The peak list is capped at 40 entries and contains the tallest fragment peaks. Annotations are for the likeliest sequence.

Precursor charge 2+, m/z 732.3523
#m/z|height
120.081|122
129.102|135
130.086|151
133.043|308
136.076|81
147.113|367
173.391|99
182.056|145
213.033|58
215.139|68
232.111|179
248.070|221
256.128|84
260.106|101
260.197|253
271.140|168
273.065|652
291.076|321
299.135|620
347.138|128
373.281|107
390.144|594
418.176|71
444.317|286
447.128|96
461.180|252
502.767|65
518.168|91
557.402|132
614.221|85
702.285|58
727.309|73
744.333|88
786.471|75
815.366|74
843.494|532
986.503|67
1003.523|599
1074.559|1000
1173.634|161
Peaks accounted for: [(129.10, "y(1)-H2O"), (130.09, "y(1)-NH3"), (133.04, "imm(C(cam))"), (147.11, "y(1)"), (232.11, "int(C(cam)V-CO)"), (260.11, "int(C(cam)V)"), (260.20, "y(2)"), (273.07, "b(2)-H2O"), (291.08, "b(2)"), (373.28, "y(3)"), (390.14, "b(3)"), (444.32, "y(4)"), (447.13, "int(C(cam)GND)"), (461.18, "b(4)"), (557.40, "y(5)"), (786.47, "y(7)"), (843.49, "y(8)"), (986.50, "y(9)-NH3"), (1003.52, "y(9)"), (1074.56, "y(10)"), (1173.63, "y(11)")]
Top hit: (carb)-SC(cam)VAC(cam)GNDIALIK, probable
Calculated mass: 1462.6908 Da | Share of listed intensity explained: 73%

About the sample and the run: Digestion was done with trypsin. Measured on Orbitrap Fusion (HCD).